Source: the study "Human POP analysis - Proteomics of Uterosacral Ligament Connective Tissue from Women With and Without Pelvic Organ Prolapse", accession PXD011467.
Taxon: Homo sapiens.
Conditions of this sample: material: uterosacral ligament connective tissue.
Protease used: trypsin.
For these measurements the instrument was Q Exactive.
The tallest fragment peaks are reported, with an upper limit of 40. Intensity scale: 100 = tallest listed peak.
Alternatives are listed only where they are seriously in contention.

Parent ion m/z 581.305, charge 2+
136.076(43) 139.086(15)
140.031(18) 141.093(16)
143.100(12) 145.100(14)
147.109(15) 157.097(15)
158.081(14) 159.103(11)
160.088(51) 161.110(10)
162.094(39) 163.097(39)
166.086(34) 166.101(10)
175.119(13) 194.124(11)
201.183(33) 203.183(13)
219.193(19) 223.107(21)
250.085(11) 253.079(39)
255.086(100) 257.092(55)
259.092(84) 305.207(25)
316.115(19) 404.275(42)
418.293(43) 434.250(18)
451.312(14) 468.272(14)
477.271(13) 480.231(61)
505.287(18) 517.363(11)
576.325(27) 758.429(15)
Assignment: (+304.21)-EAALSYGF
Estimated probability: 98%
Formula: C47[13C]7H80N11[15N]O16
Explained intensity: 19%
Bonds covered: 5 of 7
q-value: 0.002
Protein match: Phospholipase A2, membrane associated (PLA2G2A, P14555)
Residues: 36-43
Precursor neutral mass: 1160.595 Da
Specificity: one end was not made by the enzyme
Order not fixed by the main ion series: L4-Y6
Identified fragments: y1 (166.09), y2 (223.11), b1 (434.25), b2 (505.29), b3 (576.33), b5-H2O (758.43), Y immonium (136.08), cleaved tag (305.21)